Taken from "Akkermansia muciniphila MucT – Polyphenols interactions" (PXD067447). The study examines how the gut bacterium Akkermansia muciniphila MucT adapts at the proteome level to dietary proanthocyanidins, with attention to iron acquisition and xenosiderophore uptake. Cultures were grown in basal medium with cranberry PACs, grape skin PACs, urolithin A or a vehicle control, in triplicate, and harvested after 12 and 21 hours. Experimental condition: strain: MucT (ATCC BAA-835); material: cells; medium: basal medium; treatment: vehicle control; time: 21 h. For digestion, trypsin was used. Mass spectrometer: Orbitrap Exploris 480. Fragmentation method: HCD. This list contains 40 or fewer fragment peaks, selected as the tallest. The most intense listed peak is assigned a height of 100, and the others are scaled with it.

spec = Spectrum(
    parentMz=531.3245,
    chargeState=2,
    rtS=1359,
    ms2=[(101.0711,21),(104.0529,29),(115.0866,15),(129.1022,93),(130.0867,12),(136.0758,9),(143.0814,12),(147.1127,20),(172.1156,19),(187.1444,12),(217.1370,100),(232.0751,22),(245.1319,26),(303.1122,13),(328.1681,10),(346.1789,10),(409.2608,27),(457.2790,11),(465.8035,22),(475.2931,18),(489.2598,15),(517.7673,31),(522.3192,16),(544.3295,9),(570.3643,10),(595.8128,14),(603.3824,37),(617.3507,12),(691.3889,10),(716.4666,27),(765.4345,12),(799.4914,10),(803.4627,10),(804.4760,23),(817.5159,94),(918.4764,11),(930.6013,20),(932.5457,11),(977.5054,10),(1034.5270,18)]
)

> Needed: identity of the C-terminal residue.
Residue: lysine (K).

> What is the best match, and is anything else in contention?
MLTIKNLTK
Probability correct: 99%

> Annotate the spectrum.
a(2) = 217.1370, y(7) = 817.5159, y(1)-H2O = 129.1022, y(5) = 603.3824, immonium M = 104.0529, y(7) 2+ = 409.2608, y(6) = 716.4666, b(2) = 245.1319, y(8) 2+ = 465.8035, y(8) = 930.6013, y(1) = 147.1127, parent-H2O 2+ = 522.3192, y(1)-NH3 = 130.0867, y(4)-H2O = 457.2790, b(3) = 346.1789, b(3)-H2O = 328.1681